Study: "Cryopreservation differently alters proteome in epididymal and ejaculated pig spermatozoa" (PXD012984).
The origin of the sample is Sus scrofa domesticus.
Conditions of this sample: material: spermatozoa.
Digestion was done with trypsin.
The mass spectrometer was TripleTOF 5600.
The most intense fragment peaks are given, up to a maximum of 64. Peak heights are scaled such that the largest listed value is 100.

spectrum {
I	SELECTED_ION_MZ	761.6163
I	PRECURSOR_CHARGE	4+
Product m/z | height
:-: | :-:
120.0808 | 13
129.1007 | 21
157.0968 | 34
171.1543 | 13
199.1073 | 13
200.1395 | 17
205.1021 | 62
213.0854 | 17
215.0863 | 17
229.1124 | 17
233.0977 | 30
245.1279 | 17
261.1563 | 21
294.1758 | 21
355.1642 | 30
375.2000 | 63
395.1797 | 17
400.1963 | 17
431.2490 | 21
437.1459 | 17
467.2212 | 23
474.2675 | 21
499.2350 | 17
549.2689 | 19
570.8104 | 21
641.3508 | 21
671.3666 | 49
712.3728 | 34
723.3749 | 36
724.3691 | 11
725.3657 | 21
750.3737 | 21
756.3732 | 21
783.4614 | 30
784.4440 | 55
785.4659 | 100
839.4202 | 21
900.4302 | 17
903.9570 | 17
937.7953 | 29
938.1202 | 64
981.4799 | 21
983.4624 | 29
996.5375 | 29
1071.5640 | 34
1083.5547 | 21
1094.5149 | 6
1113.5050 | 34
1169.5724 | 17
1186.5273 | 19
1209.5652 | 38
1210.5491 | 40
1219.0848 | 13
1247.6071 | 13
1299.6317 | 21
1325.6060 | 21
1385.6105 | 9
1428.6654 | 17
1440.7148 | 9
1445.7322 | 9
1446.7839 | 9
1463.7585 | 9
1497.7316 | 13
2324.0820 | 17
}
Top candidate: TMLFNIHSLEWDKELC[Carbamidomethyl]EFFEVPMK (prob. 90%)
Chemical formula: C140H207N31O39S3
Calculated mass: 3042.4330 Da
Precursor error: +1.0 ppm
Precursor neutral mass: 3042.436 Da
Peak labels: 375.20 = y3; 205.10 = a2; 1210.55 = y19-NH3 2+; 233.10 = b2; 937.80 = y22 3+; 474.27 = y4; 750.37 = y6; 839.42 = b7-H2O; 981.48 = y23 3+; 1299.63 = y10; 1186.53 = y9; 215.09 = b2-H2O; 1169.57 = b10-NH3; 1428.67 = y11; 2324.08 = y18; 120.08 = F immonium; 1219.08 = y19 2+